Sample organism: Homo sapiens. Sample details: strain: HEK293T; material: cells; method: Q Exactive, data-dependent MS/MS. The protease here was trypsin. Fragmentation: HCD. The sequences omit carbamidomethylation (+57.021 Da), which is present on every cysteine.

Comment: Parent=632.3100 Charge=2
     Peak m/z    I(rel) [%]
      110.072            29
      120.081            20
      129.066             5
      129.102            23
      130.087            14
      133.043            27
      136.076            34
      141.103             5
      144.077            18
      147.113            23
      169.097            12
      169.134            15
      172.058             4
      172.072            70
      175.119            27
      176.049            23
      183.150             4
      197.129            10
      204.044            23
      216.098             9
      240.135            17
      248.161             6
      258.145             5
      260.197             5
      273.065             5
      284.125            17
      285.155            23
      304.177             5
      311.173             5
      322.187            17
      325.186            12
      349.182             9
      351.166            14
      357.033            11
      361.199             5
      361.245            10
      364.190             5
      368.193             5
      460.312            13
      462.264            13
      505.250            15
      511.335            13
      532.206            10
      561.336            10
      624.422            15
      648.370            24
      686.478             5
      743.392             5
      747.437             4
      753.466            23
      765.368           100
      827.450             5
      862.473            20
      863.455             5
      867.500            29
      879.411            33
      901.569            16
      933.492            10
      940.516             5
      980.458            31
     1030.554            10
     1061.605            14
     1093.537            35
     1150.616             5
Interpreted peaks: 175.119 [y(1) +R], 361.199 [y(2) +W], 505.250 [y(4) +GS], 765.368 [y(6) +PY], 879.411 [y(7) +N], 980.458 [y(8) +T], 1093.537 [y(9) +L], 136.076 [immonium Y]
Ranked matches:
1. (ac)-QLTNPYGSWR - very strong
Mods: acetylation on the N-terminus
Precursor mass error: +0.8 ppm
Source protein: Large ribosomal subunit protein mL45 (MRPL45, Q9BRJ2)
Taxon: Homo sapiens
Precursor neutral mass: 1262.605 Da
Probable second peptide in the scan: RAIVAIENPADVSVISSR (3+), giving 349.182 [y(3)], 462.264 [y(4)], 511.335 [b(5)], 561.336 [y(5)], 624.422 [b(6)], 648.370 [y(6)], 747.437 [y(7)], 753.466 [b(7)], 867.500 [b(8)], 1030.554 [y(10)], 1150.616 [b(11)]